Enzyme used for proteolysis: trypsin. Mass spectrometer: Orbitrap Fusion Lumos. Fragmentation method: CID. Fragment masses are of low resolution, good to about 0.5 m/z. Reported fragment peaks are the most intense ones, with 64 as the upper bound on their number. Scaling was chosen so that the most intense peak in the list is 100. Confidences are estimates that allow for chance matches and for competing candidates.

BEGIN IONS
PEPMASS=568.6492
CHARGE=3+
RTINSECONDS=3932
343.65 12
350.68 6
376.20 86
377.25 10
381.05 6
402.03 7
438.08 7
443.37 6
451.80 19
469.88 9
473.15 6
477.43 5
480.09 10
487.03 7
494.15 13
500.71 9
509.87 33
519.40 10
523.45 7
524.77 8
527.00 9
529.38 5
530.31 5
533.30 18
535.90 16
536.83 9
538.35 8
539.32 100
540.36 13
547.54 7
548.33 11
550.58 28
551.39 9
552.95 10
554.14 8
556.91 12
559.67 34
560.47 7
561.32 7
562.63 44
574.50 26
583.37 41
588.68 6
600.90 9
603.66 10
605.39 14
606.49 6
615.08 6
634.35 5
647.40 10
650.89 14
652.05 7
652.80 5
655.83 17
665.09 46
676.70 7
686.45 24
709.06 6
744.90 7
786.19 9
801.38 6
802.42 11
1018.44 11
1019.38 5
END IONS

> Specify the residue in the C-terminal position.
Lysine, symbol K.

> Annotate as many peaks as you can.
376.20: y1 +K[TMT6plex] | 539.32: y2 +Y | 686.45: y3 +F | 343.65: y3++ | 801.38: y4 +D | 451.80: y5++ +T | 634.35: b6 | 802.42: b8 +PA | 1018.44: b10 +TD | 509.87: b10++ | 583.37: b11++ +F | 665.09: b12++ +Y | 500.71: b10-H2O++ | 574.50: b11-H2O++ | 655.83: b12-H2O++ | 535.90: y7++ or y12+++ | 562.63: precursor-H2O+++ | 377.25: y1 M+1 | 540.36: y2 M+1 | 1019.38: b10 M+1

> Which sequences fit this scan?
VVQHLGPATDFYK[TMT6plex]
Chance of being right: 0.99

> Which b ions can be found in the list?
b6, b8, b10, b11 and b12.

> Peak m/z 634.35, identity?
Ion b6 is the peak at m/z 634.35: the first 6 residues (VVQHLG), charge 1+.

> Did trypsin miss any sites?
The peptide contains none.

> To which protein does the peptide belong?
Protein transport protein Sec24B (SEC24B, O95487), residues 837 to 849.